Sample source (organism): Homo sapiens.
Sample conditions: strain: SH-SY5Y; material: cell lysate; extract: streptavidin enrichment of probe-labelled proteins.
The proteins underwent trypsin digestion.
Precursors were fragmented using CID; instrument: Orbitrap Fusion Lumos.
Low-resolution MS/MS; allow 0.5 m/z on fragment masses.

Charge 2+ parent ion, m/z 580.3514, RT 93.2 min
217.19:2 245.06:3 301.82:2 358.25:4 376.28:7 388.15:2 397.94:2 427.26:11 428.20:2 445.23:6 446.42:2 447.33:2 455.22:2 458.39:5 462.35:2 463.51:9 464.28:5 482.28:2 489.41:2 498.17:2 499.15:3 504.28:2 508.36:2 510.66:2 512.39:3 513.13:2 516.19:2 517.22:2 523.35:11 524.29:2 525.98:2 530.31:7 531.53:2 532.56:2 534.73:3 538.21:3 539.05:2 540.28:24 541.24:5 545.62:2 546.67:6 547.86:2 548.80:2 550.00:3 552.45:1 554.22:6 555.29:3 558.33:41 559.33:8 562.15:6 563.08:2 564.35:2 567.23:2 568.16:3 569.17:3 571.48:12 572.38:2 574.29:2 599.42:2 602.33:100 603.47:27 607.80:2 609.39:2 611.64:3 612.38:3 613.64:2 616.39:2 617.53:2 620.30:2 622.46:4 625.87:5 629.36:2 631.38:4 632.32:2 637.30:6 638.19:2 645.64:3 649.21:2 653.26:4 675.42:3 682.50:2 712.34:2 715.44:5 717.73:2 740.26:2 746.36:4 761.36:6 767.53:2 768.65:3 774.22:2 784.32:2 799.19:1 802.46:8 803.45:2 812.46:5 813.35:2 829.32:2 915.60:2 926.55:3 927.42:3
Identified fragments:
mz,ion
376.28,y1
602.33,y3
715.44,y4
802.46,y5
245.06,b2
445.23,b4
558.33,b5
427.26,b4-H2O
540.28,b5-H2O
637.30,b6-H2O
571.48,parent-H2O^2
428.20,b4-H2O isotope
446.42,b4 isotope
541.24,b5-H2O isotope
559.33,b5 isotope
603.47,y3 isotope
638.19,b6-H2O isotope
803.45,y5 isotope
Plausible peptides:
1. MLLSLPEK[TMT6plex], probability 98%
Modifications: a TMT 6/10/11-plex tag on K8 | Chemical formula: C50[13C]4H95N10[15N]O14S | Theoretical neutral mass: 1158.6885 Da | Share of listed intensity explained: 54% | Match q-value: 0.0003 | Protein: Cell cycle and apoptosis regulator protein 2 (CCAR2, Q8N163) | Protein positions: 559-566 | Order not fixed by the main ion series: M1-L2, P6-E7